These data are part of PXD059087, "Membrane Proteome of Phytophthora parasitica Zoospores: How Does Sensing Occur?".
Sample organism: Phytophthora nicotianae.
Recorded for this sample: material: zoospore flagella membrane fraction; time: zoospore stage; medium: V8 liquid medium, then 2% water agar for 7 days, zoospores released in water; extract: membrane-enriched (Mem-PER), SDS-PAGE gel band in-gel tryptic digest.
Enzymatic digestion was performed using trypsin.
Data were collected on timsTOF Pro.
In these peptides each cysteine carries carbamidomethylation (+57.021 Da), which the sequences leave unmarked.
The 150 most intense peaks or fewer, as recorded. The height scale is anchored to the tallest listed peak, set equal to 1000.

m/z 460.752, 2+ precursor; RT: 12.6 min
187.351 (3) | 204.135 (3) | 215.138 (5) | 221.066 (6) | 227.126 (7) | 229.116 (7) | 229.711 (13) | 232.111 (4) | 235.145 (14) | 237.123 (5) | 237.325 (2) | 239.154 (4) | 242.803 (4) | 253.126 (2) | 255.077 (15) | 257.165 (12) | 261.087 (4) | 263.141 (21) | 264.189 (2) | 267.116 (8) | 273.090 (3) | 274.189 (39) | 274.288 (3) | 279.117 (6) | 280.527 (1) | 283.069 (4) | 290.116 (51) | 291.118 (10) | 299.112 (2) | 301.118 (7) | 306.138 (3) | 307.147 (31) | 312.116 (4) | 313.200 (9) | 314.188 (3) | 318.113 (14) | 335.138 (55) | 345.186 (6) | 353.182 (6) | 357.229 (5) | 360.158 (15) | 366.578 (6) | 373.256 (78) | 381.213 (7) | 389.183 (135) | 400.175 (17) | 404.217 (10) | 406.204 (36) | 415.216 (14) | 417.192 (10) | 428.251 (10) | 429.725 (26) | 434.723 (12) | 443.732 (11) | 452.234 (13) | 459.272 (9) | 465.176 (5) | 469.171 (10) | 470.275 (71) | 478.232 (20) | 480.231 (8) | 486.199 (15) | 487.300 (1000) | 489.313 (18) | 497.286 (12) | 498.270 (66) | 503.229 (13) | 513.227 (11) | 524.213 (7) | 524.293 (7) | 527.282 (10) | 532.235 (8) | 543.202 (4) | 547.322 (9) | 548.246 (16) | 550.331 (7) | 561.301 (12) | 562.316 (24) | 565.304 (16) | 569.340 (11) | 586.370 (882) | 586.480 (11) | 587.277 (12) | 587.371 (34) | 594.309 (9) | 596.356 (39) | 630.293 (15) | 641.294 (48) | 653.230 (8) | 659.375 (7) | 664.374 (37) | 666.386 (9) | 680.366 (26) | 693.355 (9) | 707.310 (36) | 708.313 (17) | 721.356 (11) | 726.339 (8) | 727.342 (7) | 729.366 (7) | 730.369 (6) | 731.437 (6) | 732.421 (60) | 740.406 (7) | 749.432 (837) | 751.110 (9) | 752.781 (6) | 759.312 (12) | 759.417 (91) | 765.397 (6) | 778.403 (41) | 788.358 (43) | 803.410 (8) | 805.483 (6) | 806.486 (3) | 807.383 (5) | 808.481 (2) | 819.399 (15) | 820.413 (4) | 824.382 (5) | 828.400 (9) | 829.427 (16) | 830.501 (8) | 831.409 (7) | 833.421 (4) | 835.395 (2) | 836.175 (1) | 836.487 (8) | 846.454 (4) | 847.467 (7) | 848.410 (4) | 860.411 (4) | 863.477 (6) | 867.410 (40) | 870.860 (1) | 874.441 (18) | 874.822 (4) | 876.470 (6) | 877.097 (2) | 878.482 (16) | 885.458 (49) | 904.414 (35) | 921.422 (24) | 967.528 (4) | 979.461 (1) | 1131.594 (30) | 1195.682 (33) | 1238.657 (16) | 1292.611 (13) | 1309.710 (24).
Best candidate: GNYVNVVR [99%]
Calculated mass: 919.4876 Da
Bonds covered: 6 of 7
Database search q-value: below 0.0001
Residues the ladder does not order: V7-R8
Fragment matches: 235.145 (int YV-CO); 257.165 (y(2)-NH3+); 263.141 (int YV); 274.189 (y(2)+); 318.113 (b(3)-NH3+); 335.138 (b(3)+); 373.256 (y(3)+); 452.234 (p-NH3++); 470.275 (y(4)-NH3+); 487.300 (y(4)+); 548.246 (b(5)+); 569.340 (y(5)-NH3+); 586.370 (y(5)+); 587.371 (y(5)+ isotope); 630.293 (b(6)-NH3+); 729.366 (b(7)-NH3+); 730.369 (b(7)-NH3+ isotope); 749.432 (y(6)+); 846.454 (y(7)-NH3+); 863.477 (y(7)+)